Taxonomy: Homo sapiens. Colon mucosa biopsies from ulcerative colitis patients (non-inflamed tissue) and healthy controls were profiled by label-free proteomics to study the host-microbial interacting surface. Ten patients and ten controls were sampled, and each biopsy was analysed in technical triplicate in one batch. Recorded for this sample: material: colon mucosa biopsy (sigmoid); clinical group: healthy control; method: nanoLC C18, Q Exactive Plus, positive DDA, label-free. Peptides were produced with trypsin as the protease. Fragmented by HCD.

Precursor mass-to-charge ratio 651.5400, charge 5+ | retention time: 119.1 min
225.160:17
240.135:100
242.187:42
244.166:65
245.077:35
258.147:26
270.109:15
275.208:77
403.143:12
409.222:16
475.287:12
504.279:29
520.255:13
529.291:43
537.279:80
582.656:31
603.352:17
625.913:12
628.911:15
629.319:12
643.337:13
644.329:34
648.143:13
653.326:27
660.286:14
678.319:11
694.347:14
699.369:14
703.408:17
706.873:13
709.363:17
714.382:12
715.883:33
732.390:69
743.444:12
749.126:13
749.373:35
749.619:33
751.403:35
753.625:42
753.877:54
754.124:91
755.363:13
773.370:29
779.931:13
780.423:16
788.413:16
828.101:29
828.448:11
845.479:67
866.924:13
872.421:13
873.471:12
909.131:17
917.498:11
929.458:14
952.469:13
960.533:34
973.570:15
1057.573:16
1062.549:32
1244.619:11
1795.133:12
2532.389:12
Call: LKGTEDEVEKYSESVKEAQEKLEQAEKK isolated at M+1 [90%]
Explained intensity: 35%; Species: Homo sapiens; Precursor neutral mass: 3252.664 Da (M+1 peak); Order not shown by the fragments: L1-K2, G3-E5, Y11-V15, E17-E20, A25-E26
Annotated peaks: 225.160 -> b2-NH3 | 242.187 -> b2 | 275.208 -> y2 | 475.287 -> y4 | 529.291 -> b5 | 603.352 -> y5 | 644.329 -> b6 | 706.873 -> y12-H2O++ | 714.382 -> y6-H2O | 715.883 -> y12++ | 732.390 -> y6 | 751.403 -> y19+++ | 755.363 -> b7-H2O | 773.370 -> b7 | 779.931 -> y13++ | 828.448 -> y7-NH3 | 845.479 -> y7 | 872.421 -> b8 | 973.570 -> y8 | 1062.549 -> y18++